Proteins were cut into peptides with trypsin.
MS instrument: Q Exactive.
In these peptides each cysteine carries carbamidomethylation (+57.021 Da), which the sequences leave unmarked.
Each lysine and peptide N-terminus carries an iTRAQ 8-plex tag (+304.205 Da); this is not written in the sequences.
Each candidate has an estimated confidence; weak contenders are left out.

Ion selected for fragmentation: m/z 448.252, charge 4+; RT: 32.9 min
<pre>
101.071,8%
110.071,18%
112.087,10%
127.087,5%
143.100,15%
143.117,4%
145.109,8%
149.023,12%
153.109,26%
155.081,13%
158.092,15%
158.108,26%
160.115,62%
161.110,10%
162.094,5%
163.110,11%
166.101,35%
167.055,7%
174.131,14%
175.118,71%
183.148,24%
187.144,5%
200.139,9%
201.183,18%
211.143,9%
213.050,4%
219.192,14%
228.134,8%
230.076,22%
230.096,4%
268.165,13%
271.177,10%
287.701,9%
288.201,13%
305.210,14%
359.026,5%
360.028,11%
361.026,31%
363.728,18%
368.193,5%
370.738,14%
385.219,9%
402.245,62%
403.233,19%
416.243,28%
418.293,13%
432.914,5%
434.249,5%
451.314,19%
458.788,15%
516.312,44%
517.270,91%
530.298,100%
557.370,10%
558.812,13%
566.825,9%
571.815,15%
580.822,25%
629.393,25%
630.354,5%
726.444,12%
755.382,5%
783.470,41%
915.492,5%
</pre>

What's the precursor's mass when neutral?
1788.979 Da; that is (m/z − 1.00728) times 4.

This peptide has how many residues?
It contains 12 residues.

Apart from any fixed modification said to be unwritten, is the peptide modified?
No, none.

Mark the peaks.
175.118 y1
288.201 y2
402.245 y3
517.270 y4
630.354 y5
418.293 b1
287.701 b2^2+
416.243 b4^2+
530.298 b6^2+
580.822 b7^2+
158.092 y1-17
271.177 y2-17
385.219 y3-17
557.370 b2-17
571.815 b7-18^2+
112.087 imm. R-17
305.210 intact tag

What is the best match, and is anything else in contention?
IRPCIDTIDNLR
Certainty: 99%

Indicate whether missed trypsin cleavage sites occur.
Zero missed sites.

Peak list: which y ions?
y1, y2, y3, y4 and y5.

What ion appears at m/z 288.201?
The annotation at m/z 288.201 is y2, which stands for the last 2 residues (LR), charge 1+.

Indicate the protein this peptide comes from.
Antiviral effector Mx3 (K9JYG6), residues 16 to 27.